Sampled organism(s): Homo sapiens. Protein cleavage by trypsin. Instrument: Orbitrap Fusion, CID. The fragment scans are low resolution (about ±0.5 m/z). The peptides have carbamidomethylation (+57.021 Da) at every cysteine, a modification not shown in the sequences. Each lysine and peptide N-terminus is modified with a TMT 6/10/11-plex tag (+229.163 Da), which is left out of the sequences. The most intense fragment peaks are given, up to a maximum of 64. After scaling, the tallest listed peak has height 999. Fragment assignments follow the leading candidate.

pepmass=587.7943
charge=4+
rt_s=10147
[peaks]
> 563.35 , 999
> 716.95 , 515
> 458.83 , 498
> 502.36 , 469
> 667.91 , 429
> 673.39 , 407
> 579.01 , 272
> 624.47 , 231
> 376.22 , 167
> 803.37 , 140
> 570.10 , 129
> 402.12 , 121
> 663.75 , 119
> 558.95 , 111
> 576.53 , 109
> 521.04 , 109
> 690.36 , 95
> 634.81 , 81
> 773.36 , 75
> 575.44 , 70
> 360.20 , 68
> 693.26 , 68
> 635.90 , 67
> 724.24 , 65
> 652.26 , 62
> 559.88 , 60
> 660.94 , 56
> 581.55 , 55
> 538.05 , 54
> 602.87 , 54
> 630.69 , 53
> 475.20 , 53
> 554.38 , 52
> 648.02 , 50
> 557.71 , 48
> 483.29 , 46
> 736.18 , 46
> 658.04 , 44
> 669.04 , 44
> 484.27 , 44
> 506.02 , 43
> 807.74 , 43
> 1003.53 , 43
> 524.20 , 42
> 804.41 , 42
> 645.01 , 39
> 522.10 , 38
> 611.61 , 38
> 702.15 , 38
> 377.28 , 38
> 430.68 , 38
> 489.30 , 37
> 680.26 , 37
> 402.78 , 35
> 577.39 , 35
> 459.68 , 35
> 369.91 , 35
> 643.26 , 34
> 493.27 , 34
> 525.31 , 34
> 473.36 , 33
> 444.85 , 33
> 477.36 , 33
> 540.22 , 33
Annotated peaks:
mz,ion
576.53,y10^2+
673.39,y12^2+
716.95,y13^2+
773.36,y14^2+
690.36,b4
803.37,b5
402.12,b5^2+
1003.53,b7
502.36,b7^2+
634.81,b10^2+
667.91,y13-H3PO4^2+
624.47,y12-H3PO4^2+ or y11^2+
563.35,p-H3PO4^4+
804.41,b5 isotope
Assignment: SPFEIISPPAS[Phospho]PPEMVGQR
Estimated probability: 55%
Competing matches: other (45%)
Precursor neutral mass: 2347.148 Da